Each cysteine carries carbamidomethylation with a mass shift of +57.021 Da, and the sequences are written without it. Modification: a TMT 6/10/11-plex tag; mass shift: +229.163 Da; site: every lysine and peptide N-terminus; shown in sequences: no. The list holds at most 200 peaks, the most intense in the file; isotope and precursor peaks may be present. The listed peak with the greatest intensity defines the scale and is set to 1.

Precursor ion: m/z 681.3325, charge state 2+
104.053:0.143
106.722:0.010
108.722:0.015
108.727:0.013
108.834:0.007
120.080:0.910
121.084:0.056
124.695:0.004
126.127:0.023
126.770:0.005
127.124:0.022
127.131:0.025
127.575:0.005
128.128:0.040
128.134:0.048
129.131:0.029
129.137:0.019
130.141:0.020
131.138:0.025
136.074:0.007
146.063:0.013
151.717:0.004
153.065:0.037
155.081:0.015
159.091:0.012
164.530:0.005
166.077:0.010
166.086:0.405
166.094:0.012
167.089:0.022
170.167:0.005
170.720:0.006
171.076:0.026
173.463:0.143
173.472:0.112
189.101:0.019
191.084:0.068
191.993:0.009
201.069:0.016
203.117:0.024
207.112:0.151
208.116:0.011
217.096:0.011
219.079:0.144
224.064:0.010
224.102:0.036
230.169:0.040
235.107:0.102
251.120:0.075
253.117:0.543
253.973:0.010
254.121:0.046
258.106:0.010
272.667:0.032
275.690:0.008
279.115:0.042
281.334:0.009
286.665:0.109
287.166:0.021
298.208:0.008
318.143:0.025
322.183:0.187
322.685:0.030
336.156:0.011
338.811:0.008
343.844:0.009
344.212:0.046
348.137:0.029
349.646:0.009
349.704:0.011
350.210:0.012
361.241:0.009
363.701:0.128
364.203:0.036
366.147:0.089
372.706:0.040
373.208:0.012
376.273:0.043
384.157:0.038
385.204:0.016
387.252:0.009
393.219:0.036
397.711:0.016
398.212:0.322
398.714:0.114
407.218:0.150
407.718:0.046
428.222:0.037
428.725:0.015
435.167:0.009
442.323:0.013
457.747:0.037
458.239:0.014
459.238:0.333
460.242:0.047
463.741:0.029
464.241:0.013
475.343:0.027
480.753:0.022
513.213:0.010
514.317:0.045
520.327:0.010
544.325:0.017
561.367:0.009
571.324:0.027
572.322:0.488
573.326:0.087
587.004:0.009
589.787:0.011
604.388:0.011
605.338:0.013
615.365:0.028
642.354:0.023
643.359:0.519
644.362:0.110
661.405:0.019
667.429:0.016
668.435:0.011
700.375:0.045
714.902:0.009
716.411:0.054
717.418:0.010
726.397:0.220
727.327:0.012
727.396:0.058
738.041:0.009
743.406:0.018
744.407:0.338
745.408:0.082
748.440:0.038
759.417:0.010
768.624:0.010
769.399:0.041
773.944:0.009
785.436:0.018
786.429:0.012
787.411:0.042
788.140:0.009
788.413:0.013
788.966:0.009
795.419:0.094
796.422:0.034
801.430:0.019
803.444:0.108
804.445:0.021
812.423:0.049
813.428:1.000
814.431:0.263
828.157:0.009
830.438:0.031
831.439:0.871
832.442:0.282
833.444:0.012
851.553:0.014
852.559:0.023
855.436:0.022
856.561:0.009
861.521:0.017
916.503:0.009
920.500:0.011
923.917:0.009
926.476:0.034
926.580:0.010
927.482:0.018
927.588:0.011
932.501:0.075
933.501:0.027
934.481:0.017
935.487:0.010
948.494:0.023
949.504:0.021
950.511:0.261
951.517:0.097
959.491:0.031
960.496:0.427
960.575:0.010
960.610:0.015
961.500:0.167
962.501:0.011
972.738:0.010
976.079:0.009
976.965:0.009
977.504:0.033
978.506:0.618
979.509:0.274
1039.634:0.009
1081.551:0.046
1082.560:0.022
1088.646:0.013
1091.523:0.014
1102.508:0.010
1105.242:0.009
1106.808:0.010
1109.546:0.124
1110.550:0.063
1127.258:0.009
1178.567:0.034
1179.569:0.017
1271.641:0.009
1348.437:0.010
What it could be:
- NDLATSFMSF 99%
PTMs: only the fixed ones
Precursor error: -2.3 ppm
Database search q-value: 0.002
Measured neutral mass: 1360.650 Da
Peptide ends: one end was not made by the enzyme
Fragment ions: y1 (166.086), y2 (253.117), y3 (384.157), b1 (344.212), b2 (459.238), b3 (572.322), b4 (643.359), b5 (744.407), b6 (831.439), b7 (978.506), b8 (1109.546), y2-H2O (235.107), y3-H2O (366.147), y4-H2O (513.213), b5-H2O (726.397), b6-H2O (813.428), b7-H2O (960.496), b9-H2O (1178.567), a3 (544.325), a4 (615.365), a5 (716.411), a6 (803.444), a7 (950.511), a8 (1081.551), int. MS-CO (191.084), int. MS-H2O (201.069), int. MS (219.079), int. FM-CO (251.120), int. FM (279.115), int. TSF-H2O (318.143), int. TSF (336.156), int. LATS (373.208), Imm-M (104.053), Imm-F (120.080), tag ion (230.169), reporter (126.127), reporter (127.124), reporter (127.131), reporter (128.128), reporter (128.134), reporter (129.131), reporter (129.137), reporter (130.141), reporter (131.138), Imm-F iso1 (121.084), y1 iso1 (167.089), y2 iso1 (254.121), b2 iso1 (460.242), b3 iso1 (573.326), b4 iso1 (644.362), a5 iso1 (717.418), b5-H2O iso1 (727.396), b5 iso1 (745.408), a6 iso1 (804.445), b6-H2O iso1 (814.431), b6 iso1 (832.442), b6 iso2 (833.444), a7 iso1 (951.517), b7-H2O iso1 (961.500), b7-H2O iso2 (962.501), b7 iso1 (979.509), a8 iso1 (1082.560), b8 iso1 (1110.550), b9-H2O iso1 (1179.569)

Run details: The biological material was derived from Thermochaetoides thermophila. Sample details: strain: CGMCC 3.17990; material: mycelium; medium: CCM medium; time: 3 days growth; temperature: 30, 50 and 55 °C mixed in one TMT set; fraction: 7. Peptides were generated by digestion with trypsin. The instrument was Q Exactive Plus, and the fragmentation method was HCD.